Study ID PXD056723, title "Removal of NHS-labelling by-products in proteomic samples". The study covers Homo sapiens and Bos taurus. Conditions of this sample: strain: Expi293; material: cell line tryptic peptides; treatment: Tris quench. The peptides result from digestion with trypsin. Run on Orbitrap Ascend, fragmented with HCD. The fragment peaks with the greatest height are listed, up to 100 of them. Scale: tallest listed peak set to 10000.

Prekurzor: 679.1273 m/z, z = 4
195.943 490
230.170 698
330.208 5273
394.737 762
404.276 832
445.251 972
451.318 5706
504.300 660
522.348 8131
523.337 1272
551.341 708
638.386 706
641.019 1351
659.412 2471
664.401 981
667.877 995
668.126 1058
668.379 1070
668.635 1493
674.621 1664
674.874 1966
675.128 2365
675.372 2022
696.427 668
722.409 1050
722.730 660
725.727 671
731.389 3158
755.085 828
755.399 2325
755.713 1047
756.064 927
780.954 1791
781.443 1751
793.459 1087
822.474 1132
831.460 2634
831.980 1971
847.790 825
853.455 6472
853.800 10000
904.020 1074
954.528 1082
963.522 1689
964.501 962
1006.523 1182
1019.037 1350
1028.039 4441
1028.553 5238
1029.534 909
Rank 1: (tmtpro)-VFLENVIRDAVTYTEHAK(tmtpro) (50%); alternatively (tmtpro)-VFLENVLRDAVTYTEHAK(tmtpro) (50%)
Fragment ions (top candidate): y3²⁺ (330.208), y4²⁺ (394.737), b1 (404.276), y5²⁺ (445.251), y1 (451.318), y2 (522.348), b2 (551.341), b8²⁺ (638.386), y14³⁺ (641.019), y3 (659.412), prec-H2O⁴⁺ (674.621), prec-NH3⁴⁺ (674.874), prec-NH3⁴⁺ 13C (675.128), b10-H2O²⁺ (722.409), b16³⁺ (731.389), b17³⁺ (755.085), b11²⁺ (780.954), b4 (793.459), b12-H2O²⁺ (822.474), b12²⁺ (831.460), y13²⁺ (904.020), b14-H2O²⁺ (954.528), b14²⁺ (963.522), b15-H2O²⁺ (1019.037), b15²⁺ (1028.039)